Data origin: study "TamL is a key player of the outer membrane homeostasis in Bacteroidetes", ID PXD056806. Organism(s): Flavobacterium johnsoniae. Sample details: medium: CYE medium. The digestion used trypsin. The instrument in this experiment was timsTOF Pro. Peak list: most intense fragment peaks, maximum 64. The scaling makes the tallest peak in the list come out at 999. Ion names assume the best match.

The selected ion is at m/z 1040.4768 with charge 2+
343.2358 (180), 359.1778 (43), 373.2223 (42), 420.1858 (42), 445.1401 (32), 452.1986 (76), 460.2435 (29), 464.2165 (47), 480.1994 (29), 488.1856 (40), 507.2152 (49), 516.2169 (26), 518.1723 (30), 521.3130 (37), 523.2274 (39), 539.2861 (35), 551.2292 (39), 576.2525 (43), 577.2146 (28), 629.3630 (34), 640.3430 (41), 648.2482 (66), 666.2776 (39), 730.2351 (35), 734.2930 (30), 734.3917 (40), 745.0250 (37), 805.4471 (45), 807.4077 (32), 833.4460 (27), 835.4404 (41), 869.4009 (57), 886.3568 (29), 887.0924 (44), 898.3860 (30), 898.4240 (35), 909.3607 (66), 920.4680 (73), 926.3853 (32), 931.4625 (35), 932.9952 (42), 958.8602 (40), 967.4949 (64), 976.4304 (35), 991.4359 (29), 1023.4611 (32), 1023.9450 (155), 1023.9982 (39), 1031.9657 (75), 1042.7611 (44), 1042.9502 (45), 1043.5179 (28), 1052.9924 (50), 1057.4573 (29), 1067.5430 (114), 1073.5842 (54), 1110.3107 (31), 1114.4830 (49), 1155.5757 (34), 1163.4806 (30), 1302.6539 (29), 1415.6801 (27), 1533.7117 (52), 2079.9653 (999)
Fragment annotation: 343.2358 (y3 +PVK) | 833.4460 (y7) | 920.4680 (y8 +S) | 1067.5430 (y9 +F) | 1415.6801 (y12 +NFS) | 480.1994 (b4) | 551.2292 (b5 +A) | 926.3853 (b8 +NNF) | 648.2482 (b6-NH3) | 909.3607 (b8-NH3) | 452.1986 (a4) | 898.3860 (a8) | 1031.9657 (p-NH3++) | 2079.9653 (p)
Candidates:
1. MSNFANNFSFSFDLDPVK - very likely
PTMs: none
Formula: C95H134N22O29S
Matched intensity: 47%
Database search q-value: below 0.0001
From protein: Outer membrane receptor proteins, mostly Fe transport (SAMN05444388_101690, A0A1M5H4G5)
Order not shown by the fragments: M1-F4, N7-F8, F12-D15, P16-K18